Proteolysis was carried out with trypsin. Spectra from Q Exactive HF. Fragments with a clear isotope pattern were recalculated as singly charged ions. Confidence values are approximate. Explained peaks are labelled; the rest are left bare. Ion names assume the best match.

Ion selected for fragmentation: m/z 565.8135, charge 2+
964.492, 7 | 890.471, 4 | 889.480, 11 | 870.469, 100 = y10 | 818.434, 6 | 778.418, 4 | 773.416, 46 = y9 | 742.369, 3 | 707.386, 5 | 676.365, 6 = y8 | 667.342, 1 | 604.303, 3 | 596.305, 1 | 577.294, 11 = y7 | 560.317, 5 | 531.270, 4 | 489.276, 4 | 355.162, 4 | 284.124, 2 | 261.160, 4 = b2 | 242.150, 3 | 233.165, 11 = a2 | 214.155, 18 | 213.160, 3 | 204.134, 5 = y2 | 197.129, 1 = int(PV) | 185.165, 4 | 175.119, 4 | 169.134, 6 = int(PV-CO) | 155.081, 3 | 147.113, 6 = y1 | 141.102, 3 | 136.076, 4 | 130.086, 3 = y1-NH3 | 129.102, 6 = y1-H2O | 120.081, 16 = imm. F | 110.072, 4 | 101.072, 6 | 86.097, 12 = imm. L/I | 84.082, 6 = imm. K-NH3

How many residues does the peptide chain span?
Length: 12 residues.

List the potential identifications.
FLPPVGSSAAGK
ID confidence: firm

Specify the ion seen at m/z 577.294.
The m/z 577.294 peak is y7, meaning the last 7 residues (GSSAAGK), charge 1+.

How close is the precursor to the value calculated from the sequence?
Theory gives m/z 565.8139; the error is then -0.6 ppm.